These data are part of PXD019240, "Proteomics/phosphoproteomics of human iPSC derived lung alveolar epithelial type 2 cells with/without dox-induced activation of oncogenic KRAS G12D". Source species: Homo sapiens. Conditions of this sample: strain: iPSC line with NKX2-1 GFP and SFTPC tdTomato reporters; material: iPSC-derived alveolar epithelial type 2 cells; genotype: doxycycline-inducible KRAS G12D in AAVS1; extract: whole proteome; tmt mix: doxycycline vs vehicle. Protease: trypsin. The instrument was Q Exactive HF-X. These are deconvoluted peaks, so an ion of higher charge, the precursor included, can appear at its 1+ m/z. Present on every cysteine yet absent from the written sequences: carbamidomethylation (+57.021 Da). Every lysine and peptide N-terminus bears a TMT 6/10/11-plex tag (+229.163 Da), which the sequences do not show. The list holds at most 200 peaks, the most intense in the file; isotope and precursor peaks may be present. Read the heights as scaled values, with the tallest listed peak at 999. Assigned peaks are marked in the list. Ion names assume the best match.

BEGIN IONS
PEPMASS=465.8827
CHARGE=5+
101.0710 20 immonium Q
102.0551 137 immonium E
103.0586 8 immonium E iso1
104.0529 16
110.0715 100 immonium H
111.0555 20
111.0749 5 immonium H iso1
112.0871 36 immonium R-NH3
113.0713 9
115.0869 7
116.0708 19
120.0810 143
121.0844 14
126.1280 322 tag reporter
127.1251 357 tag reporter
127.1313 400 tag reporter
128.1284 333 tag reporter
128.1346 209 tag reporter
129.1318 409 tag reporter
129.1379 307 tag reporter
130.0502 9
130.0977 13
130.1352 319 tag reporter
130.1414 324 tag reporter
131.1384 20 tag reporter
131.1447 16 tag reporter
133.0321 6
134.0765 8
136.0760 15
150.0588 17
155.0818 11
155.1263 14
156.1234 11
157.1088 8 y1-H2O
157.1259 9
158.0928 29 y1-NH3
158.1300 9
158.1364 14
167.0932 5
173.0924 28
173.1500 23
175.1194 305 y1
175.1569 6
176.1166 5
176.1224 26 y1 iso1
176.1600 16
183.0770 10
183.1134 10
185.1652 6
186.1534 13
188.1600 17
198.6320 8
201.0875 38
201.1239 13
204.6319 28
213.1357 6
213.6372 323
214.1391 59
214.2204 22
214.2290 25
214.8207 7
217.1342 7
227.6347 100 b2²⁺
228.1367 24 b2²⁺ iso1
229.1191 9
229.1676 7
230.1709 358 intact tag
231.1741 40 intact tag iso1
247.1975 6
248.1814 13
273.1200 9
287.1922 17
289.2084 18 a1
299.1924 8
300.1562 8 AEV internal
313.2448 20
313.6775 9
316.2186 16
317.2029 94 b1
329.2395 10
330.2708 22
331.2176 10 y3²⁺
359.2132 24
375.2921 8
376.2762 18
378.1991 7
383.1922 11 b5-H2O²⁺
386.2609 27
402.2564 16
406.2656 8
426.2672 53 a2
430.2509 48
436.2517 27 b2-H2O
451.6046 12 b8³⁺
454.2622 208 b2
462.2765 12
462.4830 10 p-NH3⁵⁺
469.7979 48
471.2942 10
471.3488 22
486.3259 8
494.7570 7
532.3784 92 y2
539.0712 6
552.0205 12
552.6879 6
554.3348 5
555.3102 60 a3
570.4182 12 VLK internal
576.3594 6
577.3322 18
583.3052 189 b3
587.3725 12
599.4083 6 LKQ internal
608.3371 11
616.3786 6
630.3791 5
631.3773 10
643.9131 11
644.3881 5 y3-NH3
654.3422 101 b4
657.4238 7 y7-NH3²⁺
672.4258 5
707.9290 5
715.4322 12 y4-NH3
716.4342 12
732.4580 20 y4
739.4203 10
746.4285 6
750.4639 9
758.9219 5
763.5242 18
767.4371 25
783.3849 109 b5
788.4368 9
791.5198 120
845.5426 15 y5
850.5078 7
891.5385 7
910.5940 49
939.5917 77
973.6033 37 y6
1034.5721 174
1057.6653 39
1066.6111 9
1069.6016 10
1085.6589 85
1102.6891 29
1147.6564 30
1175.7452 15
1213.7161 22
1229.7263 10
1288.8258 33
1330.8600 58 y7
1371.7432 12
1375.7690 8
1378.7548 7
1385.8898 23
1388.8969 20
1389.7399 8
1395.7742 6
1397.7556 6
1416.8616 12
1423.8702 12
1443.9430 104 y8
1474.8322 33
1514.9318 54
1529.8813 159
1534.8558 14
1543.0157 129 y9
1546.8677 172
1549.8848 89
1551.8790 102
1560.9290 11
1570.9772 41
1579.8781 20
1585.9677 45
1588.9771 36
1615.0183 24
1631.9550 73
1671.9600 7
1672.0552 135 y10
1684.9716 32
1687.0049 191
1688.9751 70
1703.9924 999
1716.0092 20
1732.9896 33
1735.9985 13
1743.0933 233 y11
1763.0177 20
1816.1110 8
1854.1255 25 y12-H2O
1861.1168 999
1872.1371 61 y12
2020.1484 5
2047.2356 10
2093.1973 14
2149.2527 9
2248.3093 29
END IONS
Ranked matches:
1. SHEAEVLKQLAEKR (confidence 99%)
Share of listed intensity explained: 51%; Backbone bonds with an ion: 13 of 13; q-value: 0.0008; Protein match: Stathmin (STMN1, P16949); Organism: Homo sapiens; Neutral mass: 2324.377 Da; Residues the ladder does not order: none